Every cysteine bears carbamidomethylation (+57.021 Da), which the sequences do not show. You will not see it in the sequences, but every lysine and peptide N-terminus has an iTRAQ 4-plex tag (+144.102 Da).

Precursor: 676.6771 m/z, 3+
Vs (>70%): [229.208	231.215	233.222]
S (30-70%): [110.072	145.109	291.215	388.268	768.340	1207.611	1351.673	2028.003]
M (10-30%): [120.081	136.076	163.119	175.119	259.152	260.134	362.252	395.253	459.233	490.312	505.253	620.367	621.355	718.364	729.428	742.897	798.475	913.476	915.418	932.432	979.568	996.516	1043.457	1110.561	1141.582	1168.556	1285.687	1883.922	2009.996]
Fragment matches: 175.119 is y1+, 913.476 is y7+, 395.253 is b2+, 620.367 is b4+, 996.516 is y8-CH4SO+, 1110.561 is y9-CH4SO+, 1207.611 is y10-CH4SO+, 110.072 is H immonium, 136.076 is Y immonium, 145.109 is intact tag
Proposed sequence: LHPQHPNM[Oxidation]DYALYLR - good, 90%
Modifications: oxidation on M8
Mass error: -3.7 ppm
Explained intensity: 19%
Bonds covered: 4 of 14
Measured neutral mass: 2027.009 Da

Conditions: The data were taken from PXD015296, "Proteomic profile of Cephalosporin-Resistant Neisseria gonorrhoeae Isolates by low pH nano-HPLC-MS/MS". The material is from Neisseria gonorrhoeae. Sample conditions: material: cells; medium: GC agar; time: 20 h growth; extract: whole-cell lysate, tryptic peptides; itraq channels: reference strain ATCC 49226 (114) and three cephalosporin-resistant clinical isolates (115, 116, 117). The digestion used trypsin. The instrument was Q Exactive.